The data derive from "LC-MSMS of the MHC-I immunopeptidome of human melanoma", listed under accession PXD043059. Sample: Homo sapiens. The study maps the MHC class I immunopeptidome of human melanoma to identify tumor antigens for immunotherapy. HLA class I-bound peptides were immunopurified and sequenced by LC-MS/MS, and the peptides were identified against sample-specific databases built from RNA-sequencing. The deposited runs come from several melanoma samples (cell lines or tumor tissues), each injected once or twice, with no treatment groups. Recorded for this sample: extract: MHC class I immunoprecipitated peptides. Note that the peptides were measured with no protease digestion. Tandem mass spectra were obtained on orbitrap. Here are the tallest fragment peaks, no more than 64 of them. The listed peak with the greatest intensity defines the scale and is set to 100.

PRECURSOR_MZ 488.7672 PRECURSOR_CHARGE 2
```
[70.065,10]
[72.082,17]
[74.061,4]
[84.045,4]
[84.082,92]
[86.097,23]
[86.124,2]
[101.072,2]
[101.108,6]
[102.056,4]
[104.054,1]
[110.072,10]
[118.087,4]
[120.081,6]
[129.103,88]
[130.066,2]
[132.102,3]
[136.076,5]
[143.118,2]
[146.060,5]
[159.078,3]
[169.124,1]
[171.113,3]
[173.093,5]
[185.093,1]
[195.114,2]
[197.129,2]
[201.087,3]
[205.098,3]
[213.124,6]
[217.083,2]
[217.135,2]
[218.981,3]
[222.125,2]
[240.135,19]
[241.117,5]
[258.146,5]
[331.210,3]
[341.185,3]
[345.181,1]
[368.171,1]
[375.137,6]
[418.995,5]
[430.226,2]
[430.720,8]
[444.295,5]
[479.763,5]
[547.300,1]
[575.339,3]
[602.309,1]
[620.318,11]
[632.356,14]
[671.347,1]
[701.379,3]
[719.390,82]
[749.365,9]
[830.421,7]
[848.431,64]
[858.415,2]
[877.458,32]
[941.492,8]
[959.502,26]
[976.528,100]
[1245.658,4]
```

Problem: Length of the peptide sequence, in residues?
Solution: The peptide has 9 residues.

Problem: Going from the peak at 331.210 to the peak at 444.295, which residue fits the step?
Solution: The spacing of 113.085 matches leucine or isoleucine (L/I), whose residue mass is 113.084.

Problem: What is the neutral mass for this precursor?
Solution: 975.520 Da, where the mass equals 2 times (m/z − 1.00728).

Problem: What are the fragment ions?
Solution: 118.087 -> y1, 331.210 -> y3, 444.295 -> y4, 575.339 -> y5, 632.356 -> y6, 719.390 -> y7, 848.431 -> y8, 258.146 -> b2, 345.181 -> b3, 430.226 -> b8^2, 701.379 -> y7-H2O, 830.421 -> y8-H2O, 240.135 -> b2-H2O, 241.117 -> b2-NH3, 101.108 -> a1, 479.763 -> p-H2O^2, 976.528 -> p, 72.082 -> imm V, 84.045 -> imm E-H2O, 84.082 -> imm K-NH3, 86.097 -> imm L/I, 102.056 -> imm E, 104.054 -> imm M

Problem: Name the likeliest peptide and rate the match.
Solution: KESGMLGRV
Confidence: almost certain, 99%